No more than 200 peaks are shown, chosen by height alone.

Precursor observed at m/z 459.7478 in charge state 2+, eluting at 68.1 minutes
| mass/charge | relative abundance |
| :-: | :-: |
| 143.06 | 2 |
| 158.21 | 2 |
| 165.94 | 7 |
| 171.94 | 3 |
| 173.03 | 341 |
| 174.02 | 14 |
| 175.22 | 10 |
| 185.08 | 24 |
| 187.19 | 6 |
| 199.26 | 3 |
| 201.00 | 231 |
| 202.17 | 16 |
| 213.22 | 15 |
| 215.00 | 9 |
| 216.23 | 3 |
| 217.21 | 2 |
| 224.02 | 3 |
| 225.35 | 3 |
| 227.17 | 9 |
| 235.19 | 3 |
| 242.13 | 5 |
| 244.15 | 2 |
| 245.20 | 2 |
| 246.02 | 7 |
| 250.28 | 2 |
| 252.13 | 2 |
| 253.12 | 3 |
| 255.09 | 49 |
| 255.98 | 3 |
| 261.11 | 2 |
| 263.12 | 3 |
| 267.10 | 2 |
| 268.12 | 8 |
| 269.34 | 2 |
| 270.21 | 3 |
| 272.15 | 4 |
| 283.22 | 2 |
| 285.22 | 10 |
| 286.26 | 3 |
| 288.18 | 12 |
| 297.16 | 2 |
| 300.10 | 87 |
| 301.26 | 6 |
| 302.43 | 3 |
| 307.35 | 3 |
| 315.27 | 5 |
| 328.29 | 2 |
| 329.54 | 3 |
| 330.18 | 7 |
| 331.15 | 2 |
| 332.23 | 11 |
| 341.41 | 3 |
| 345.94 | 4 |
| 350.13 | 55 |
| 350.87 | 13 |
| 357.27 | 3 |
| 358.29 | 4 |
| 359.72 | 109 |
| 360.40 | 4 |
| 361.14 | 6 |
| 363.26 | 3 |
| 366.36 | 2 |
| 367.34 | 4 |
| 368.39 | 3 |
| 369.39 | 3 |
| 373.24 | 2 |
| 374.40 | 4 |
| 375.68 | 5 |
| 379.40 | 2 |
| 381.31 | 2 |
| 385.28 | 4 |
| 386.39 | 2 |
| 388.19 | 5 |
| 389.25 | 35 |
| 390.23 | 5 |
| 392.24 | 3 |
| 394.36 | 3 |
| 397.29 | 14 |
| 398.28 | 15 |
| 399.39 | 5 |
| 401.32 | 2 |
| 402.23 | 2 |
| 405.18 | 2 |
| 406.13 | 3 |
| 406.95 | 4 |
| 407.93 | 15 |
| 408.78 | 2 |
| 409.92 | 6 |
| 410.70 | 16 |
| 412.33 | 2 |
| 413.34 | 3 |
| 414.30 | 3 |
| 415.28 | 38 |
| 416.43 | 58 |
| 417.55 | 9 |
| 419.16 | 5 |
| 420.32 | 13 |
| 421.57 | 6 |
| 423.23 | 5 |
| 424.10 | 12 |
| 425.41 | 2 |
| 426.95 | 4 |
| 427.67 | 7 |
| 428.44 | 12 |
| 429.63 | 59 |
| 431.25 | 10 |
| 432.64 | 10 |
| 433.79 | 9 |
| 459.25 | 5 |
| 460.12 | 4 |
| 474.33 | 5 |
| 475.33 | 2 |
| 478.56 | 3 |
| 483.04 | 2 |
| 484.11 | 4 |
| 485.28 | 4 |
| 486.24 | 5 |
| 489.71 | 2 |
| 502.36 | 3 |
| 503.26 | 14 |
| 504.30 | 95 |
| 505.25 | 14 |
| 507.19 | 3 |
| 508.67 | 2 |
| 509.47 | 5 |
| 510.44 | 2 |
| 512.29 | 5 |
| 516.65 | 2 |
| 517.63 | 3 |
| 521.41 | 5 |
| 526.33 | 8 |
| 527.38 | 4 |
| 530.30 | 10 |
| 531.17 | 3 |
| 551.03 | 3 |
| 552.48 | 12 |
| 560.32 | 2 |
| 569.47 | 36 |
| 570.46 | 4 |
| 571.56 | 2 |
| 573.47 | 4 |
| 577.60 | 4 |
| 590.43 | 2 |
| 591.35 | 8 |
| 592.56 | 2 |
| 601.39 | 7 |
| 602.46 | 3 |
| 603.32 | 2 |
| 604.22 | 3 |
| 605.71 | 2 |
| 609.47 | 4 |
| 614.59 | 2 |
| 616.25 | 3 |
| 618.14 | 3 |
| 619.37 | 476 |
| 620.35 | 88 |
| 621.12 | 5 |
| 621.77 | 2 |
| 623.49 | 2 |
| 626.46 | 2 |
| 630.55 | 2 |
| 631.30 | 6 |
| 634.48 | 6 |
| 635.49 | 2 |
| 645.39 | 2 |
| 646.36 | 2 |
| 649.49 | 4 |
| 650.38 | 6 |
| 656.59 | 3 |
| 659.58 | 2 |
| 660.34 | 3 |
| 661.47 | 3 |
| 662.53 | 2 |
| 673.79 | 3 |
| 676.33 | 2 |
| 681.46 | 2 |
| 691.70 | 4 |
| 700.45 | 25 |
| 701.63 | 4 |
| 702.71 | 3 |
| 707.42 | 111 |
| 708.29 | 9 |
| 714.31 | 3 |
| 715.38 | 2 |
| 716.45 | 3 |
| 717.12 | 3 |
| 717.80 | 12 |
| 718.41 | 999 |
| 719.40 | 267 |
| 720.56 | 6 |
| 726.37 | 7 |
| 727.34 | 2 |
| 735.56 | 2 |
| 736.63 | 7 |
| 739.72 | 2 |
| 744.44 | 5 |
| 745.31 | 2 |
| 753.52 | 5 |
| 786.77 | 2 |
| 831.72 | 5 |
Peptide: SLVDDTLR [confident]
Modifications: none | Theoretical neutral mass: 917.4818 Da | Precursor error: -0.8 ppm | Matched intensity: 71% | Cleavages seen: 5 of 7 | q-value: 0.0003 | Observed mass: 917.481 Da | Order not shown by the fragments: T6-R8
Assignments: 173.03 a2, 201.00 b2, 300.10 b3, 359.72 y6++, 389.25 y3, 390.23 y3 13C, 415.28 b4, 416.43 y7++, 504.30 y4, 505.25 y4 13C, 619.37 y5, 620.35 y5 13C, 700.45 y6-H2O, 701.63 y6-H2O 13C, 718.41 y6, 719.40 y6 13C

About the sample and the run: Species in the dataset: Triticum aestivum and [Pennisetum] glaucum subsp. monodii. The sample: extract: total protein, SDS-PAGE pre-fractionated, in-gel tryptic digest. The digestion used trypsin. Precursors were fragmented using CID; instrument: LTQ Orbitrap Elite. Fragments were measured at unit resolution, so match them within 0.5 m/z.